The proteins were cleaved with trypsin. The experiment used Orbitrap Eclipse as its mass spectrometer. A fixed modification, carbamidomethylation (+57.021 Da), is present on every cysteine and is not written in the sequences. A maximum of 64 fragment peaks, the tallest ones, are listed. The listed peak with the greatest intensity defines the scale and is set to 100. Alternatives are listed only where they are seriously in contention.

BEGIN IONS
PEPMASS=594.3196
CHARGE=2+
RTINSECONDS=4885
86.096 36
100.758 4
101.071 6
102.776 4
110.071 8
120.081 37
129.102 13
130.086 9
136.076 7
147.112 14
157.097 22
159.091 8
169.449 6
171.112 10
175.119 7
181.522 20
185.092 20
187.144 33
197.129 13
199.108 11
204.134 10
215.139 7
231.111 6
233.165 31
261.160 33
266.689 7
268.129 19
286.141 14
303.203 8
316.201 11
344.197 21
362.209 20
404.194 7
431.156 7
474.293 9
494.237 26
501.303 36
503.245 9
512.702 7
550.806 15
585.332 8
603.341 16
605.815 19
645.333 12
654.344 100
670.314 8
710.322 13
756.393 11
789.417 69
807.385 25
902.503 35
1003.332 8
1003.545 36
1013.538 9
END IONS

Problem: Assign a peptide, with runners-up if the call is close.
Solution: SPTLWEDIVK (99%)

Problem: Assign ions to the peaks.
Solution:
L/I immonium: 86.10
y(1)-H2O: 129.10
y(1)-NH3: 130.09
y(1): 147.11
a(2): 157.10
W immonium: 159.09
b(2): 185.09
b(3)-H2O: 268.13
b(3): 286.14
internal WED: 431.16
y(4): 474.29
y(9)++: 550.81
y(5)-H2O: 585.33
y(5): 603.34
y(6): 789.42
y(7): 902.50
y(8): 1003.55

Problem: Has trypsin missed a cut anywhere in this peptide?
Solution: Missed cleavages: none.

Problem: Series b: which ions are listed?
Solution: b2 and b3.

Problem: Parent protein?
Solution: Uncharacterized protein (TGME49_270750, S8GIW8), residues 588 to 597.